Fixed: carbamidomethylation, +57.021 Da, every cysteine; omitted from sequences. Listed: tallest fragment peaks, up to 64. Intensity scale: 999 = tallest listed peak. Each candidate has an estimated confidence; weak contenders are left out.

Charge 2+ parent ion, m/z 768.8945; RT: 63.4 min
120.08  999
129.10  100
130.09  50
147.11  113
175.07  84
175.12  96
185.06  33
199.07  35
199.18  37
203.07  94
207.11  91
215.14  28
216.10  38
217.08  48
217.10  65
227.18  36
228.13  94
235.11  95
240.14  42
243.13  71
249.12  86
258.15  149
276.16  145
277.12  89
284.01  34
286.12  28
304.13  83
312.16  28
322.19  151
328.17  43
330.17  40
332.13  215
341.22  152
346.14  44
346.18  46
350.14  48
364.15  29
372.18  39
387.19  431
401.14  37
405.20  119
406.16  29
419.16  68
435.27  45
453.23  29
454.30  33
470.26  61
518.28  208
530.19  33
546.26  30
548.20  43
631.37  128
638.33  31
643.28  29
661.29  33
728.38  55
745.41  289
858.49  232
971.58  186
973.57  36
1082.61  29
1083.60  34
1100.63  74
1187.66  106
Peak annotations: 120.08 immonium F | 129.10 y1-H2O | 130.09 y1-NH3 | 147.11 y1 | 175.07 a2 | 185.06 b2-H2O | 199.18 internal-LI-CO | 203.07 b2 | 207.11 internal-SF-CO | 215.14 internal-Q[Deamidated]L-CO | 217.10 internal-SF-H2O | 227.18 internal-LI | 228.13 internal-IN | 235.11 internal-SF | 243.13 internal-Q[Deamidated]L | 258.15 y2-H2O | 276.16 y2 | 312.16 internal-SQ[Deamidated]L-H2O | 330.17 internal-SQ[Deamidated]L | 332.13 b3-H2O | 341.22 internal-LIN | 346.14 internal-FSQ[Deamidated]-H2O | 350.14 b3 | 364.15 internal-FSQ[Deamidated] | 372.18 internal-LEE | 387.19 y3-H2O | 405.20 y3 | 419.16 b4-H2O | 454.30 internal-LINL | 470.26 internal-Q[Deamidated]LIN | 518.28 y4 | 548.20 b5-H2O | 631.37 y5 | 661.29 b6-H2O | 728.38 y6-NH3 | 745.41 y6 | 858.49 y7 | 971.58 y8 | 1082.61 y9-H2O | 1083.60 y9-NH3 | 1100.63 y9 | 1187.66 y10
Peptide call: DSFSQ[Deamidated]LINLLEEK
Confidence: 99%
Theoretical neutral mass: 1535.7719 Da; Precursor error: +1.7 ppm; Matched intensity: 82%; Cleavages seen: 11 of 12; Protein: ADP-ribosylation factor-like protein 15 (ARL15, Q9NXU5); Location: 185-197; Taxon: Homo sapiens; Residues whose order the peaks leave open: D1-S2

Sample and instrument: In terms of species, the sample is from Homo sapiens. The digestion used trypsin. Fragmented using HCD.